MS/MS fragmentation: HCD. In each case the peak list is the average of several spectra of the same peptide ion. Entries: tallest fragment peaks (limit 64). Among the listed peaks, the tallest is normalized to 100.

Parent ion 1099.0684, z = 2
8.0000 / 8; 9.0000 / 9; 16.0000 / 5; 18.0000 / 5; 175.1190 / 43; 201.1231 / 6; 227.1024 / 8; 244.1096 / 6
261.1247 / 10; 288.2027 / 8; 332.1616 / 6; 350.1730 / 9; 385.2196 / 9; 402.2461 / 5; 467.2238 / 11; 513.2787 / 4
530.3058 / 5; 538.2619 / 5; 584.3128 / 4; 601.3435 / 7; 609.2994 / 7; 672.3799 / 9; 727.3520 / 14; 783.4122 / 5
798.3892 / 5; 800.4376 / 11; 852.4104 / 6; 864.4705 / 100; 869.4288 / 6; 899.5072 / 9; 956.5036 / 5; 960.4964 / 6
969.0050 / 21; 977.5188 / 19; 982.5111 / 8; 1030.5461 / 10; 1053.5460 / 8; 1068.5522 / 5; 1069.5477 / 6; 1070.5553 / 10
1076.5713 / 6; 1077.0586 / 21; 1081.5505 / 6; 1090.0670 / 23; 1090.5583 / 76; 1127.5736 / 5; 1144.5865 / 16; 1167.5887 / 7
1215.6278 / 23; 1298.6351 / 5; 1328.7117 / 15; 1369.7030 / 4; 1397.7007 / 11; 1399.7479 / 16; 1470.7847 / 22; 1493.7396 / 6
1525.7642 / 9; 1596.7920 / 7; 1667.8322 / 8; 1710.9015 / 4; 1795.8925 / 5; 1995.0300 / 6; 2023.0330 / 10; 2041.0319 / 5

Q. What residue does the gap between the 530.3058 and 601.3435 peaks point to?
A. The difference is 71.0377, which corresponds to alanine (A), residue mass 71.0371.

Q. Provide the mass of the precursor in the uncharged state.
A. The neutral mass is 2196.122 Da, from (m/z − 1.00728) × 2.

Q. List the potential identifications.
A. GWPETRAALANMVQAAQNLR
Estimated confidence: firm, 99%

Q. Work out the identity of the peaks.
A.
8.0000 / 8 [none]; 9.0000 / 9 [none]; 16.0000 / 5 [none]; 18.0000 / 5 [none]; 175.1190 / 43 [y1]; 201.1231 / 6 [none]; 227.1024 / 8 [int. PE]; 244.1096 / 6 [b2]
261.1247 / 10 [none]; 288.2027 / 8 [y2]; 332.1616 / 6 [none]; 350.1730 / 9 [none]; 385.2196 / 9 [y3-NH3]; 402.2461 / 5 [y3]; 467.2238 / 11 [none]; 513.2787 / 4 [y4-NH3]
530.3058 / 5 [y4]; 538.2619 / 5 [none]; 584.3128 / 4 [none]; 601.3435 / 7 [y5]; 609.2994 / 7 [none]; 672.3799 / 9 [y6]; 727.3520 / 14 [b6]; 783.4122 / 5 [y7-NH3]
798.3892 / 5 [b7]; 800.4376 / 11 [y7]; 852.4104 / 6 [none]; 864.4705 / 100 [y16²⁺]; 869.4288 / 6 [b8]; 899.5072 / 9 [y8]; 956.5036 / 5 [none]; 960.4964 / 6 [none]
969.0050 / 21 [y18-NH3²⁺]; 977.5188 / 19 [y18²⁺]; 982.5111 / 8 [b9]; 1030.5461 / 10 [y9]; 1053.5460 / 8 [b10]; 1068.5522 / 5 [none]; 1069.5477 / 6 [none]; 1070.5553 / 10 [y19²⁺]
1076.5713 / 6 [none]; 1077.0586 / 21 [none]; 1081.5505 / 6 [none]; 1090.0670 / 23 [parent-H2O²⁺]; 1090.5583 / 76 [parent-NH3²⁺]; 1127.5736 / 5 [y10-NH3]; 1144.5865 / 16 [y10]; 1167.5887 / 7 [b11]
1215.6278 / 23 [y11]; 1298.6351 / 5 [b12]; 1328.7117 / 15 [y12]; 1369.7030 / 4 [a13]; 1397.7007 / 11 [b13]; 1399.7479 / 16 [y13]; 1470.7847 / 22 [y14]; 1493.7396 / 6 [none]
1525.7642 / 9 [b14]; 1596.7920 / 7 [b15]; 1667.8322 / 8 [b16]; 1710.9015 / 4 [y16-NH3]; 1795.8925 / 5 [b17]; 1995.0300 / 6 [a19]; 2023.0330 / 10 [b19]; 2041.0319 / 5 [none]